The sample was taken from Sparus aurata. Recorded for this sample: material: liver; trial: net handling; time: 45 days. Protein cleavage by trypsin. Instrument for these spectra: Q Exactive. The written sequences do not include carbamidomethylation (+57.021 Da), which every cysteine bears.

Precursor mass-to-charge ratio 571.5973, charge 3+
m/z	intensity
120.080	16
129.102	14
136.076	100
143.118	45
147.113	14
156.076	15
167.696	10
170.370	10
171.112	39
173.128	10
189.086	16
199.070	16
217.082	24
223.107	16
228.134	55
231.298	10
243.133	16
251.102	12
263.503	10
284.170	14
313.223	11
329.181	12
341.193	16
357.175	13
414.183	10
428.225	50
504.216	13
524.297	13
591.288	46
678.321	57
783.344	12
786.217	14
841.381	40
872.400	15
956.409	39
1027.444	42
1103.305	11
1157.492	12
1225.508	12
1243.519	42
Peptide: LGGLESEADYSYSGHK (99%)
Molecular formula: C74H109N19O28
Calculated mass: 1711.7689 Da
Precursor mass error: +0.7 ppm
Matched intensity: 80%
Bond coverage: 12 of 15
Source protein: Cathepsin F (ctsf, A0A671YBA4)
Taxon: Sparus aurata
Measured neutral mass: 1711.770 Da
Residues whose order the peaks leave open: L1-G2, L4-E5, S6-E7
Annotated peaks: y1-H2O (129.102), immonium Y (136.076), a2 (143.118), y1 (147.113), b2 (171.112), ES-CO internal (189.086), ES-H2O internal (199.070), ES internal (217.082), YS-CO internal (223.107), b3 (228.134), LE internal (243.133), YS internal (251.102), y2 (284.170), y3 (341.193), GGLE internal (357.175), y4 (428.225), y5 (591.288), y6 (678.321), y7 (841.381), b9 (872.400), y8 (956.409), y9 (1027.444), y11-H2O (1225.508), y11 (1243.519)